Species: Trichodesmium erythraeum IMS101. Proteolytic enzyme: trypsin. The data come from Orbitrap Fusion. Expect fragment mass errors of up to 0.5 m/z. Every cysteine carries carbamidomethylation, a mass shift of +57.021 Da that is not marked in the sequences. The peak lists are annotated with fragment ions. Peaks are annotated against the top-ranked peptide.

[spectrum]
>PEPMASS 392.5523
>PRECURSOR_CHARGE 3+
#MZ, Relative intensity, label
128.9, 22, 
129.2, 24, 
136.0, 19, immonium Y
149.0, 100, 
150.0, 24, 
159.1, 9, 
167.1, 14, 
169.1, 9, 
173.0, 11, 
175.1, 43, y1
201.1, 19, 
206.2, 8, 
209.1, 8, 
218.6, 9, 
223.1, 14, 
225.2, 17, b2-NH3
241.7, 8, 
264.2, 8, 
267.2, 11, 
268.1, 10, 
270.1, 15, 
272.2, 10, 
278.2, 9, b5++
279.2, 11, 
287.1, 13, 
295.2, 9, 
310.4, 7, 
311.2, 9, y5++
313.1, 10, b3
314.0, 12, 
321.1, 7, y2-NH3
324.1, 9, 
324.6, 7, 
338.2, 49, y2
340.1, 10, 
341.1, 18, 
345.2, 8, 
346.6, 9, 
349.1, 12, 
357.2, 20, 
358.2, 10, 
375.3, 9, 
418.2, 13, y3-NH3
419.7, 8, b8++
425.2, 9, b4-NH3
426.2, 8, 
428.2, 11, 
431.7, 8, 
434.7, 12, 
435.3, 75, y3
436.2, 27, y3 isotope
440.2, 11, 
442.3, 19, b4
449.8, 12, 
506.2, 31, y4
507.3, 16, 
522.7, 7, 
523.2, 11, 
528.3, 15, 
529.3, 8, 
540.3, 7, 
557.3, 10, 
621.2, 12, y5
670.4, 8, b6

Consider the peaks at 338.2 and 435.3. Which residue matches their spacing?
A difference of 97.1 is observed; it matches proline (P), residue mass 97.1.

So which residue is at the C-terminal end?
Arginine [R].

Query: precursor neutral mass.
1174.635 Da. Working: subtract the proton mass 1.00728 from the m/z, then multiply by 3.

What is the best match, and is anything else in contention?
LKAELDAPYR, almost certain